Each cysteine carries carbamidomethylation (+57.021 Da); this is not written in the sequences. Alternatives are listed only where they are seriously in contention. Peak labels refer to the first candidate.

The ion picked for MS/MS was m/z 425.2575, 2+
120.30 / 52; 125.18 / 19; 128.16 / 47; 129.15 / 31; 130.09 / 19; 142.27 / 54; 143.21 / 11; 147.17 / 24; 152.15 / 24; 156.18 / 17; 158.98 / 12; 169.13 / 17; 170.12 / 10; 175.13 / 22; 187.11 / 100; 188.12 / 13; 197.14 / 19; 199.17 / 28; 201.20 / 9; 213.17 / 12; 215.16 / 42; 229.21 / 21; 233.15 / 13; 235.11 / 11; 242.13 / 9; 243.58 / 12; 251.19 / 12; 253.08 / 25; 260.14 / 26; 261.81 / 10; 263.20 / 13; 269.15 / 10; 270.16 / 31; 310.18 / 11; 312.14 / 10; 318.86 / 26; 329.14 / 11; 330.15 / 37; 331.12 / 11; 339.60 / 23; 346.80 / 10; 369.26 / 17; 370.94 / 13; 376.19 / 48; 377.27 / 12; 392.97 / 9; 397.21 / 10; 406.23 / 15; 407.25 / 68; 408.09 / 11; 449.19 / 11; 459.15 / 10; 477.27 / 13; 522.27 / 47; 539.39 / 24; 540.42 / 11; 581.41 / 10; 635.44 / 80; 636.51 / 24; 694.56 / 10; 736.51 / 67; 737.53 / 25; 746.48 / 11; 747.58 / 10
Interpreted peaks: 147.17 is y1, 187.11 is a2, 197.14 is b2-H2O, 215.16 is b2, 260.14 is y2, 261.81 is y4^2, 310.18 is b3-H2O, 407.25 is y3, 408.09 is y3 13C, 522.27 is y4, 635.44 is y5, 636.51 is y5 13C, 736.51 is y6, 737.53 is y6 13C
Likeliest peptide: LTLDFLK
Probability correct: 99%
Next best: n/a
Mods: none; Share of listed intensity explained: 38%; Bond coverage: 6 of 6; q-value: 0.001; Measured neutral mass: 848.500 Da; Residues the ladder does not order: none

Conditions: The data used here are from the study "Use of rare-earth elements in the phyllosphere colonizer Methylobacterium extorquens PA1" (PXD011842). Sample: Methylorubrum extorquens PA1. Recorded for this sample: strain: PA1; material: bacterial cells. The proteins had been digested by trypsin. These are HCD spectra acquired on Orbitrap Fusion. MS2 resolution: low (0.5 m/z tolerance).